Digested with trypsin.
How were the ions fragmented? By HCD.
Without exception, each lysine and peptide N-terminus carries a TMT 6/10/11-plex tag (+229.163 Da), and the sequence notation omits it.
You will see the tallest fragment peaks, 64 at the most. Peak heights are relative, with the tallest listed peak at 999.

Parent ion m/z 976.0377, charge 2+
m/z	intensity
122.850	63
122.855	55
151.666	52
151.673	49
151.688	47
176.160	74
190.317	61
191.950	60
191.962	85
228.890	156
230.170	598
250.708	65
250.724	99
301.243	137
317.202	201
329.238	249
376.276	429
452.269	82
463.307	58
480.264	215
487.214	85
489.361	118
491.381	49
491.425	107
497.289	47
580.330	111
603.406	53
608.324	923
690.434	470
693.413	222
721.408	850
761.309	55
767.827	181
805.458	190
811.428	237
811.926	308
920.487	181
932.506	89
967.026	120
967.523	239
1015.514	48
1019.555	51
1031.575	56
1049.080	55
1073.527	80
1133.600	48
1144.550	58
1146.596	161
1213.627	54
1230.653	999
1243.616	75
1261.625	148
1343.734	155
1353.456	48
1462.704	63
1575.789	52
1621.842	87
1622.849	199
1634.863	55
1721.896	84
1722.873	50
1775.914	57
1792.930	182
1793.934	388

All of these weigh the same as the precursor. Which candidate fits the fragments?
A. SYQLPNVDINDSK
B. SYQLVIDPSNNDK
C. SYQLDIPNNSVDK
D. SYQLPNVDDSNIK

Option D. Match counts for b and y ions: 17 for A, 9 for B, 9 for C and 21 for D.

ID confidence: 99%
Annotation: y1 376.276, y2 489.361, y3 603.406, y4 690.434, y5 805.458, y6 920.487, y7 1019.555, y8 1133.600, y9 1230.653, y10 1343.734, y12 1634.863, b1 317.202, b2 480.264, b3 608.324, b4 721.408, b6 932.506, b7 1031.575, b8 1146.596, b9 1261.625, b11 1462.704, b12 1575.789, y9-NH3 1213.627, b9-H2O 1243.616, a2 452.269, a3 580.330, a4 693.413, precursor-H2O^2 967.026, precursor-NH3^2 967.523, intact tag 230.170